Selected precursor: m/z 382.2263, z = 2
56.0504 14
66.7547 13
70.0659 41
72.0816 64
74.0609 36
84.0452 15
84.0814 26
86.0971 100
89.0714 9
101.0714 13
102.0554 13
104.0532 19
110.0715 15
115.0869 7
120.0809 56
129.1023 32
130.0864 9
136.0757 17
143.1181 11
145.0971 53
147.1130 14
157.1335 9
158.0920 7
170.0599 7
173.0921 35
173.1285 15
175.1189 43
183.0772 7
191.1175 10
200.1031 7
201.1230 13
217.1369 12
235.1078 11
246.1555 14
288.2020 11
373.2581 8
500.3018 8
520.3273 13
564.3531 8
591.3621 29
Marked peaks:
m/z 175.1189: y1 +R
m/z 373.2581: y3 +VV
m/z 520.3273: y4 +F
m/z 591.3621: y5 +A
m/z 173.0921: b2 +TA
m/z 158.0920: y1-NH3
m/z 74.0609: a1
m/z 145.0971: a2
m/z 72.0816: immonium V
m/z 120.0809: immonium F
Likeliest peptide: TAAFVVR (prob. 0.99)
Chemical formula: C35H58N10O9
Mass error: -1.0 ppm
Bond coverage: 4 of 6
Taxon: Myxococcus xanthus
Order taken from the database: T1-A2

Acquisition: The biological material was derived from Myxococcus xanthus DK 1622. Experimental condition: strain: DK1622 derivative. Cleavage enzyme: trypsin. The instrument in this experiment was Q Exactive.